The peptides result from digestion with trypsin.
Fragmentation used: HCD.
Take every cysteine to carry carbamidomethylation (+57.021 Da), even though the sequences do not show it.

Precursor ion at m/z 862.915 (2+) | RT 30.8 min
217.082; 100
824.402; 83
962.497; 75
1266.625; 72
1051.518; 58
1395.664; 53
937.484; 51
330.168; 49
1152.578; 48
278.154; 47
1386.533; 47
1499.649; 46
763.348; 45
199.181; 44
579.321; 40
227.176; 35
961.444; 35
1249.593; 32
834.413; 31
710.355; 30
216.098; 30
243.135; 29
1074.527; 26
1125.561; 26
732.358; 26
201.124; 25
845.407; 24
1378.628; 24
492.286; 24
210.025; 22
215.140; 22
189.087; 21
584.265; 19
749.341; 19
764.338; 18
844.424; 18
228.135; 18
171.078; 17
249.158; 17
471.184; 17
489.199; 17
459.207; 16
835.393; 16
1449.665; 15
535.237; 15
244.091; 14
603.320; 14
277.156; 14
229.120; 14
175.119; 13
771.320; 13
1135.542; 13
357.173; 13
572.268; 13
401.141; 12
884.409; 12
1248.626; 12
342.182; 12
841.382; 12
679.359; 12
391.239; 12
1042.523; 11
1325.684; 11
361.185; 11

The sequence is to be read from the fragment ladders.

For precursor m/z 862.915 and charge 2+: neutral mass 1723.815 Da.

Stepping through the y ions from the C-terminus, beginning from water plus a proton (19.018):
y2 278.154: +259.136 = perhaps K + M (order unknown)
y3 391.239: +113.085 = L/I
y4 492.286: +101.047 = T
y5 579.321: +87.035 = S
y6 710.355: +131.034 = M
y7 824.402: +114.047 = N
y8 937.484: +113.082 = L/I
y9 1051.518: +114.034 = N
y10 1152.578: +101.060 = T
y11 1266.625: +114.047 = N
y12 1395.664: +129.039 = E
From the last y ion to the intact peptide (MH+): 329.16 = an unassigned stretch

b fragments, read from the N-terminus, starting with one proton (1.007):
b2 217.082: +216.075 = perhaps D + T, or E + S (order unknown)
b3 330.168: +113.086 = L/I
b4 459.207: +129.039 = E

Partial sequence: (216.075 Da)LENTNLNMSTL(259.136 Da). Each L may be isoleucine.

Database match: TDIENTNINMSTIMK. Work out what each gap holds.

- TD: calculated 216.075, observed 216.075
- MK: calculated 259.135, observed 259.136
Peptide mass: 1723.812 Da (calculated).

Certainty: 0.99
Fragment ions:
ion	m/z
y2	278.154
y3	391.239
y4	492.286
y5	579.321
y6	710.355
y7	824.402
y8	937.484
y9	1051.518
y10	1152.578
y11	1266.625
y12	1395.664
b2	217.082
b3	330.168
b4	459.207
y10-NH3	1135.542
y11-H2O	1248.626
y11-NH3	1249.593
y12-NH3	1378.628
b7-NH3	771.320
b8-NH3	884.409
a2	189.087
internal DI-CO	201.124
internal TI	215.140
internal NT	216.098
internal NI	228.135
internal DI	229.120
internal IE	243.135
internal EN	244.091